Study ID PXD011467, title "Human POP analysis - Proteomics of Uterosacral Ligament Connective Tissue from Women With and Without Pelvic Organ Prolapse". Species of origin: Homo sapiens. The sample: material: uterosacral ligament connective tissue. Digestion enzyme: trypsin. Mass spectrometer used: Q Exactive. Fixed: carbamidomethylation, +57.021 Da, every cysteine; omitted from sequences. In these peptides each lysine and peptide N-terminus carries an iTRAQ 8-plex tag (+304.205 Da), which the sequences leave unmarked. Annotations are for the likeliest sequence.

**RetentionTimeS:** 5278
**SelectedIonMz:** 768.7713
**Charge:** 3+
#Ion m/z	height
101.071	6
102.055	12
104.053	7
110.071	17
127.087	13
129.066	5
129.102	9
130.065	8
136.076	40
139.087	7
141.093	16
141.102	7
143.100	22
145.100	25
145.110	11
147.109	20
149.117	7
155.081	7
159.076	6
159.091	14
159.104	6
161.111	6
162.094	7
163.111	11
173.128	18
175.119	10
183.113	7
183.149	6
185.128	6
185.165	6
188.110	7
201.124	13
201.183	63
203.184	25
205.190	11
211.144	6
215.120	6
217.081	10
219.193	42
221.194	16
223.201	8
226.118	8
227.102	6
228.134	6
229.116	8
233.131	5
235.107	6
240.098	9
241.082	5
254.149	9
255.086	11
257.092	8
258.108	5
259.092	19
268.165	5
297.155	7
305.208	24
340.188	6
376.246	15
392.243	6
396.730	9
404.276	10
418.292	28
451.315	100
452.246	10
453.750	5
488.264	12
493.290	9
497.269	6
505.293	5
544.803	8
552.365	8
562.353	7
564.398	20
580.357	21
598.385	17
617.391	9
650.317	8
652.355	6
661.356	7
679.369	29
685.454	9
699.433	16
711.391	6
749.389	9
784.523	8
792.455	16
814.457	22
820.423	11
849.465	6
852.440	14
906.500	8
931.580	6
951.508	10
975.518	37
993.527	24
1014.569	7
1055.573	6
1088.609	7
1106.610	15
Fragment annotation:
| m/z | ion |
|---|---|
| 451.32 | y1 |
| 975.52 | b7-18 |
| 679.37 | b3 |
| 993.53 | b7 |
| 814.46 | y4 |
| 598.39 | y2 |
| 792.46 | b4 |
| 699.43 | y3 |
| 1106.61 | b8 |
| 159.09 | immonium W |
| 493.29 | b2 |
| 906.50 | b6 |
| 1014.57 | y6 |
| 1088.61 | b8-18 |
| 661.36 | b3-18 |
| 849.47 | b5 |
| 228.13 | int(IGG) |
| 392.24 | b1 |
Assignment: STWIGGSILASLDTFK - 99%
Bond coverage: 13 of 15 | Termini: one end was not made by the enzyme | Order not shown by the fragments: L9-A10, S11-L12